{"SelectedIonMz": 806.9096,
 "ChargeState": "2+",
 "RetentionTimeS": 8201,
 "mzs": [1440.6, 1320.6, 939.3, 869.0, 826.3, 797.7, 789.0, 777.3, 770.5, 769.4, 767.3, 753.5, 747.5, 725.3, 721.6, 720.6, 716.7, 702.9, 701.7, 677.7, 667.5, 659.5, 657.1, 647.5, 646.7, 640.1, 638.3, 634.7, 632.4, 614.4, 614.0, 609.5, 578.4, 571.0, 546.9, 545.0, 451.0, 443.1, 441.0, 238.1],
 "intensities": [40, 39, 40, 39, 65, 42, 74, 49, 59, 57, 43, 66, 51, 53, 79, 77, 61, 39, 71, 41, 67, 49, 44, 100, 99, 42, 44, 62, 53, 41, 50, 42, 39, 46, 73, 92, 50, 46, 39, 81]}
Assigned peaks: 769.4 (y6) | 826.3 (y7 +G) | 939.3 (y8 +L) | 1440.6 (y13) | 545.0 (b6) | 797.7 (p-H2O++)
Proposed sequence: TAPGFAELGAQFFTR
Conf.: 0.90
Runners-up: nothing close
Modifications: none; Precursor error: +0.1 ppm; Backbone bonds with an ion: 5 of 14; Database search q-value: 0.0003; Neutral mass: 1611.805 Da; Stretches of unproven order: T1-A2, P3-A6, A10-R15

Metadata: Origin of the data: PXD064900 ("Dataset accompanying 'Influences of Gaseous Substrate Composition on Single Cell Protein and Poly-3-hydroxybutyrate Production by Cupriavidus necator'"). Sample from Cupriavidus necator H16. Conditions of this sample: strain: H16 (ATCC 17699); material: cell pellet; medium: defined minimal medium DSM 55 modified. The proteins underwent trypsin digestion. The spectra were recorded on Orbitrap Fusion Lumos. Fragments were measured at unit resolution, so match them within 0.5 m/z.